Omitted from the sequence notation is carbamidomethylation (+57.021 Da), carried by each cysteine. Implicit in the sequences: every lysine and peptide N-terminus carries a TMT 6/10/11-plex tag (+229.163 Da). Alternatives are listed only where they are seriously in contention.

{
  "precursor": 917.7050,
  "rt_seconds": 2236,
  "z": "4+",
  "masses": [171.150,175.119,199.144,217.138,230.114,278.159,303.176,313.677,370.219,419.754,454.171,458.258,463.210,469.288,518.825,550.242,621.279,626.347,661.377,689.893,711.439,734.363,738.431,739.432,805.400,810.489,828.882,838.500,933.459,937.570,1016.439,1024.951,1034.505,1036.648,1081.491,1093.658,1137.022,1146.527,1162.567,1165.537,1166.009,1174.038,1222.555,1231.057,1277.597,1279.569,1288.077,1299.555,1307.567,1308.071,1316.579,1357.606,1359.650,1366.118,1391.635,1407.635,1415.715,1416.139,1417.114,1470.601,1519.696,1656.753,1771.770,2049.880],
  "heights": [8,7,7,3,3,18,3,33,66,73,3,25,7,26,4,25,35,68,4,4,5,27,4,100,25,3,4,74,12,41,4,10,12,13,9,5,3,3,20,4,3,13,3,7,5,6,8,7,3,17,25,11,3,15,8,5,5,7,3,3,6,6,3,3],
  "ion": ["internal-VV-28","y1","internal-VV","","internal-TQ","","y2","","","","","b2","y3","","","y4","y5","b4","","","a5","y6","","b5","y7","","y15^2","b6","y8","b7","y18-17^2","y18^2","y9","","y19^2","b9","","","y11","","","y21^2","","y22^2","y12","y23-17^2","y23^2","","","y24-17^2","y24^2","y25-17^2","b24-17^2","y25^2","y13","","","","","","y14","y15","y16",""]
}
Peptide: NNPAIVVVGNNGQINYDHQNDGATQALASCQR
Assignment confidence: 99%
Competing matches: none found
Modifications: only the fixed ones | Elemental formula: C149[13C]4H244N49[15N]O53S | Mass error: +4.1 ppm | Backbone bonds with an ion: 26 of 31 | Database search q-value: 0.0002 | Species: Rattus norvegicus | Measured neutral mass: 3666.791 Da

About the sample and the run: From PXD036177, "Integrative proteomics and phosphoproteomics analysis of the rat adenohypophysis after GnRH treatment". The sample material stems from Rattus norvegicus. The protease here was trypsin. Recorded with HCD fragmentation (instrument: Q Exactive HF).